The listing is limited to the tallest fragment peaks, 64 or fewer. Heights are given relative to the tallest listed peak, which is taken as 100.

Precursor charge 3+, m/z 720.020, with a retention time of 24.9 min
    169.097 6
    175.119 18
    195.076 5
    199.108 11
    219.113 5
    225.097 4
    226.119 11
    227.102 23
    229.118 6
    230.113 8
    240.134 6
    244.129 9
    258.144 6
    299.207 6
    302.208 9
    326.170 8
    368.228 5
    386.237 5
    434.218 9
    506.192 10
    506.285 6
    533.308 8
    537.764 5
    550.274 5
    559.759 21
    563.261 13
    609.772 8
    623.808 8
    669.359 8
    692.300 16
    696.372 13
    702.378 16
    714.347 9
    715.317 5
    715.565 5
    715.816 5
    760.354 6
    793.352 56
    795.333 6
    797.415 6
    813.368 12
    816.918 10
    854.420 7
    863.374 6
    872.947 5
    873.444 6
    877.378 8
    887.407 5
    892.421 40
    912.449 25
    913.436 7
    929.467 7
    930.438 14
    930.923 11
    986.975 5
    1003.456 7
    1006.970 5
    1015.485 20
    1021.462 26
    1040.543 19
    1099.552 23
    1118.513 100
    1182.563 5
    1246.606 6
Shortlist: {"KGLSFYTDKPEVTEEQMR": "very high, 99%"}
Mods: none | Chemical formula: C94H148N24O32S | Explained intensity: 72% | Bonds covered: 16 of 17 | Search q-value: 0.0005 | Precursor neutral mass: 2157.038 Da | Cleavage: one end was not made by the enzyme | Order not fixed by the main ion series: Q16-M17
Annotation: 1118.513 -> y_9+; 793.352 -> y_6+; 892.421 -> y_7+; 1021.462 -> y_8+; 912.449 -> b_8+; 227.102 -> internal PE; 559.759 -> y_9++; 1015.485 -> y_17++; 1040.543 -> b_9+; 175.119 -> y_1+; 692.300 -> y_5+; 930.438 -> y_15++; 696.372 -> b_6+; 563.261 -> y_4+; 813.368 -> y_13++; 199.108 -> internal PE-CO; 714.347 -> precursor-NH3+++; 434.218 -> y_3+; 244.129 -> internal DK; 623.808 -> y_10++; 533.308 -> b_5+; 326.170 -> internal PEV; 854.420 -> b_15-NH3++; 1003.456 -> y_8-H2O+; 797.415 -> b_7+; 169.097 -> b_2-NH3+; 1246.606 -> y_10+; 229.118 -> internal EV; 299.207 -> b_3+; 240.134 -> internal GLS-H2O; 258.144 -> internal GLS; 1006.970 -> y_17-NH3++; 386.237 -> b_4+; 368.228 -> b_4-H2O+; 986.975 -> y_16++

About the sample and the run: The sample comes from Ursus arctos arctos. The sample: material: blood plasma (EDTA); extract: 50K MWCO filter permeate. The digest was prepared with trypsin. Spectra were acquired by HCD fragmentation; the instrument was Q Exactive HF.